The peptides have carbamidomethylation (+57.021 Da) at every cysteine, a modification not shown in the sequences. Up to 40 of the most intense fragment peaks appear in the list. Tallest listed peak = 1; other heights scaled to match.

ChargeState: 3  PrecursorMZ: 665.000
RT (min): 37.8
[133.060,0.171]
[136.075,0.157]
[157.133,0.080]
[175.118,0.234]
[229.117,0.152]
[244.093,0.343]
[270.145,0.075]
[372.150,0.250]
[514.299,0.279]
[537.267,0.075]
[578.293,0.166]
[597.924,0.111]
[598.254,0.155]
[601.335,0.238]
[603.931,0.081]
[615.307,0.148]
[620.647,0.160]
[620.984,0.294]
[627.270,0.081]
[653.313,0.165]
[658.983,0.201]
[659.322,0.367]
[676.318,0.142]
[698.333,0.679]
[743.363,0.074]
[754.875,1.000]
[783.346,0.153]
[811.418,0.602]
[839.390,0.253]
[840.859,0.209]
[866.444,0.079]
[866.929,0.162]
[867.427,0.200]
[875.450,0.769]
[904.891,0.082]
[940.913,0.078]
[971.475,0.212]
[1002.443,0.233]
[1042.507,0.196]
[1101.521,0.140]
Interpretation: N[Deamidated]QQLLGERGEEHSPLER (50%); NQ[Deamidated]QLLGERGEEHSPLER (50%)
The site of the modification is ambiguous.
From protein: Voltage-dependent L-type calcium channel subunit beta-3 (CACNB3, P54284) | Location: 381-397
Fragment annotation (best match): 175.118: y1, 244.093: b2, 372.150: b3, 514.299: y4, 601.335: y5, 658.983: prec-H2O(3+), 659.322: prec-NH3(3+), 698.333: y12(2+), 754.875: y13(2+), 811.418: y14(2+), 866.444: y15-H2O(2+), 866.929: y15-NH3(2+), 867.427: y7, 875.450: y15(2+)

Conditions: Species of origin: Homo sapiens. Precursors were fragmented using HCD.